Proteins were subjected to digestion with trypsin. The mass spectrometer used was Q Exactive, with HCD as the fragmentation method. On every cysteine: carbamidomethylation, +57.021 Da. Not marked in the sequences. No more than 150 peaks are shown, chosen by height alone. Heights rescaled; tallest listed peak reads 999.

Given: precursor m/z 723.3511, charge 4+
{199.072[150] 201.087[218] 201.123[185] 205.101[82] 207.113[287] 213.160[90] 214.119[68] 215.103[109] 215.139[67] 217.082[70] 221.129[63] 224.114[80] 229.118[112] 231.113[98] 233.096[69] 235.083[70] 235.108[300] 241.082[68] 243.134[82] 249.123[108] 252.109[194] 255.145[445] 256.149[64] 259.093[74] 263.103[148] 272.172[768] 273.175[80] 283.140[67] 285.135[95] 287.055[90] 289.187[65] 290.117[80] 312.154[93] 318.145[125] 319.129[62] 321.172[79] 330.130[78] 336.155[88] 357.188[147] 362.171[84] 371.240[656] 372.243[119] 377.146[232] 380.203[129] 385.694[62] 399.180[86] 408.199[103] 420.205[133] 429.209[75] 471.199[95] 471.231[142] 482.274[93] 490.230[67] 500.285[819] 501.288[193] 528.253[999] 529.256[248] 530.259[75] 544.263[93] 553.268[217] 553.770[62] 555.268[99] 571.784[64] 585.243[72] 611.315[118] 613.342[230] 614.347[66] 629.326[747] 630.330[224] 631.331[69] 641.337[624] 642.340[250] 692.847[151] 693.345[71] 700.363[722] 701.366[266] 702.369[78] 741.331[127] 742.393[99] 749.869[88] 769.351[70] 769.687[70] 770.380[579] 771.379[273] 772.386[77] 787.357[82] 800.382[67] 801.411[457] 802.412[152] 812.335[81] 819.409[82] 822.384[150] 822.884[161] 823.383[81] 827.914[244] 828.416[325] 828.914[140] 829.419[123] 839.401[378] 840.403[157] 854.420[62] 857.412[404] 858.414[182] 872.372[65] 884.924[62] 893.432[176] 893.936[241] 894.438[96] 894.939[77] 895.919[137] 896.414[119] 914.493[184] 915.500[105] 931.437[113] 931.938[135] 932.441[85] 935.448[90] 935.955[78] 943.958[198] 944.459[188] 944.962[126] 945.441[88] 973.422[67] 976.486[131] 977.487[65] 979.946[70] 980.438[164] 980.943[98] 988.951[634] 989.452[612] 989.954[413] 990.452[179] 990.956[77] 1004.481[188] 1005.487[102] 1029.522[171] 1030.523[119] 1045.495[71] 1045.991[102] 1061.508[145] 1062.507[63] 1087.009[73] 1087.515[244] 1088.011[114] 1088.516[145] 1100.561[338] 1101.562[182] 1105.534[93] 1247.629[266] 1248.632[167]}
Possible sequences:
#1 RAENGLESFTMGVNHFADLTAEEVPR - confident, 99%
Calculated mass: 2889.3716 Da; Intensity explained: 89%; Bond coverage: 21 of 25; Precursor neutral mass: 2889.375 Da; Order not fixed by the main ion series: R1-E3, G12-V13, P25-R26
Annotated peaks: ES-H2O internal at 199.072 | AE internal at 201.087 | DL-CO internal at 201.123 | TM-CO internal at 205.101 | SF-CO internal at 207.113 | VN internal at 214.119 | LT internal at 215.139 | ES internal at 217.082 | FT-CO internal at 221.129 | NH-CO internal at 224.114 | DL internal at 229.118 | FT-H2O internal at 231.113 | TM internal at 233.096 | SF internal at 235.108 | EE-H2O internal at 241.082 | LE internal at 243.134 | FT internal at 249.123 | NH internal at 252.109 | y2-NH3 at 255.145 | y2-NH3+i at 256.149 | EE internal at 259.093 | y2 at 272.172 | y2+i at 273.175 | HF internal at 285.135 | TMG internal at 290.117 | SFT-H2O internal at 318.145 | b6^2 at 321.172 | AEE internal at 330.130 | SFT internal at 336.155 | b3 at 357.188 | y3 at 371.240 | y3+i at 372.243 | b7^2 at 385.694 | NHF internal at 399.180 | GVNH internal at 408.199 | b8-H2O^2 at 420.205 | b8^2 at 429.209 | HFAD internal at 471.199 | b4 at 471.231 | y4-H2O at 482.274 | y4 at 500.285 | y4+i at 501.288 | b5 at 528.253 | b5+i at 529.256 | b5+2i at 530.259 | b10-H2O^2 at 544.263 | b10^2 at 553.268 | b10^2+i at 553.770 | y5-H2O at 611.315 | a6 at 613.342 | a6+i at 614.347 | y5 at 629.326 | y5+i at 630.330 | y5+2i at 631.331 | b6 at 641.337 | b6+i at 642.340 | y12^2 at 692.847 | y12^2+i at 693.345 | y6 at 700.363 | y6+i at 701.366 | y6+2i at 702.369 | y13^2 at 749.869 | b7 at 770.380 | b7+i at 771.379 | b7+2i at 772.386 | y7 at 801.411 | y7+i at 802.412 | b15^2 at 822.384 | b15^2+i at 822.884 | b15^2+2i at 823.383 | y15^2 at 827.914 | y15^2+i at 828.416 | y15^2+2i at 828.914 | a8 at 829.419 | b8-H2O at 839.401 | b8-H2O+i at 840.403 | b8 at 857.412 | b8+i at 858.414 | y16^2 at 893.432 | y16^2+i at 893.936 | y16^2+2i at 894.438 | y16^2+3i at 894.939 | b16^2 at 895.919 | b16^2+i at 896.414 | y8 at 914.493 | y8+i at 915.500 | b17^2 at 931.437 | b17^2+i at 931.938 | b17^2+2i at 932.441 | y17-NH3^2 at 935.448 | y17-NH3^2+i at 935.955 | y17^2 at 943.958 | y17^2+i at 944.459 | y17^2+2i at 944.962 | a9 at 976.486 | a9+i at 977.487 | b18-H2O^2 at 979.946 | b18-NH3^2 at 980.438 | b18-NH3^2+i at 980.943 | b18^2 at 988.951 | b18^2+i at 989.452 | b18^2+2i at 989.954 | b18^2+3i at 990.452 | b9 at 1004.481 | b9+i at 1005.487 | y9 at 1029.522 | y9+i at 1030.523 | b19^2 at 1045.495 | b19^2+i at 1045.991 | b20-H2O^2 at 1087.009 | b10-H2O at 1087.515 | b10-H2O+i at 1088.516 | y10 at 1100.561 | y10+i at 1101.562 | b10 at 1105.534 | y11 at 1247.629 | y11+i at 1248.632